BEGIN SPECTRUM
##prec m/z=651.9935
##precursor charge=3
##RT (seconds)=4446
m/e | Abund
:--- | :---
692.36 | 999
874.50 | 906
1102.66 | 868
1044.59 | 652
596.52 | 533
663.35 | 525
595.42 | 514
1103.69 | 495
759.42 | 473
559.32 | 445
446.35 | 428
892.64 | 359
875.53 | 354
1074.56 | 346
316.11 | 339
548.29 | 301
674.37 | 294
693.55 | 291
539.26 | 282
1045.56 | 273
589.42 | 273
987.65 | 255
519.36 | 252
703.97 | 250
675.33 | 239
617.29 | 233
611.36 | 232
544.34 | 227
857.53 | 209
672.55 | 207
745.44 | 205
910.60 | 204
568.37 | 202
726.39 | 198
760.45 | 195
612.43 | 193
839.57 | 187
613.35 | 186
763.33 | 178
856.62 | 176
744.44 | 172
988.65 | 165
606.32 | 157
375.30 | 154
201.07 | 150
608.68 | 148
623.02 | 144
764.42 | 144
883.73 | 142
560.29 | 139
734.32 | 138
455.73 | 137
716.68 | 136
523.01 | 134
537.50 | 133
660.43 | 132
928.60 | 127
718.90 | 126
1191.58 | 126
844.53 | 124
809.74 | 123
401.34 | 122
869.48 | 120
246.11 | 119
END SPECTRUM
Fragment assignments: 246.11 is y4++ | 548.29 is y5+ +G | 692.36 is y7+ +GS | 763.33 is y8+ +A | 910.60 is y9+ +F | 455.73 is y9++ | 892.64 is y17++ | 844.53 is b8+ | 1044.59 is b10+ +AE | 523.01 is b10++ | 1191.58 is b11+ +F | 596.52 is b11++ | 703.97 is b14++ +AGS | 674.37 is y7-H2O+ | 745.44 is y8-H2O+ | 623.02 is b12-H2O++ | 617.29 is b6+ or y6-H2O+ | 660.43 is b13++ or y13-H2O++ | 693.55 is y7+ 13C | 1045.56 is b10+ 13C
Potential peptides:
1. LGFADLNLAEFAGSGNTTR [99%]
Molecular formula: C85H132N24O29
Explained intensity: 33%
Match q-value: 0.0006
Protein match: EEIG family member 2 (Eeig2, Q8BQS4)
Residues: 66-84
Organism: Mus musculus
Neutral mass: 1952.959 Da
Residues whose order the peaks leave open: L1-G2, F3-L8, A9-E10, G13-S14, N16-R19

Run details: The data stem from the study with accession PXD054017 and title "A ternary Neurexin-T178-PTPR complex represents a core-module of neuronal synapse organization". The study's record names Mus musculus and Rattus norvegicus. The sample: material: brain membrane fraction; treatment: affinity purification with anti-NRX1-3; method: Orbitrap Elite, CID top10. Proteolysis was carried out with trypsin. Note that fragmentation was by CID. Fragment masses are of low resolution, good to about 0.5 m/z.